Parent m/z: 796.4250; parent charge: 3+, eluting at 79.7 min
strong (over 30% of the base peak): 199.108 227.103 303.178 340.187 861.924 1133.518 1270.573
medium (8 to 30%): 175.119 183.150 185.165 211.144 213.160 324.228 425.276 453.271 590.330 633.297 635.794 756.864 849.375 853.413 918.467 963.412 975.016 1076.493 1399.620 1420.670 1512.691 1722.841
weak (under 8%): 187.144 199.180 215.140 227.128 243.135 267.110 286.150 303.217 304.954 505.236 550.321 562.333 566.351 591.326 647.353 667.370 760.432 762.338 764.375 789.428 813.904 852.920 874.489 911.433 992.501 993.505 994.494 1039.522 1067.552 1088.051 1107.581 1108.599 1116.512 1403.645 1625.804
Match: VLPEIIPILEHGLNSEQSDQR 99%
Precursor mass error: +1.6 ppm | Intensity explained: 87% | Precursor neutral mass: 2386.253 Da | Order taken from the database: V1-L2, S18-D19
Assigned peaks: {"175.119": "y1", "183.150": "int(LP-CO)", "185.165": "a2", "199.108": "int(PE-CO)", "211.144": "int(LP)", "213.160": "b2", "215.140": "int(EI-CO)", "227.103": "int(PE)", "243.135": "int(EI)", "267.110": "int(EH)", "286.150": "y2-NH3", "303.178": "y2", "324.228": "int(IIP)", "340.187": "int(LPE)", "453.271": "int(LPEI)", "505.236": "y4", "550.321": "int(PEIIP)", "590.330": "int(PILEH)", "633.297": "y5", "635.794": "y11++", "647.353": "int(PILEHG)", "756.864": "y13++", "762.338": "y6", "849.375": "y7", "852.920": "y15-H2O++", "853.413": "y15-NH3++", "861.924": "y15++", "918.467": "y16++", "963.412": "y8", "975.016": "y17++", "1039.522": "y18++", "1076.493": "y9", "1088.051": "y19++", "1133.518": "y10", "1270.573": "y11", "1399.620": "y12", "1512.691": "y13", "1625.804": "y14", "1722.841": "y15"}

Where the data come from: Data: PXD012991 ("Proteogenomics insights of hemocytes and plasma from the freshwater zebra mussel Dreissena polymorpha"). Species: Dreissena polymorpha. Proteins were digested with trypsin. Mass spectrometer used: Q Exactive.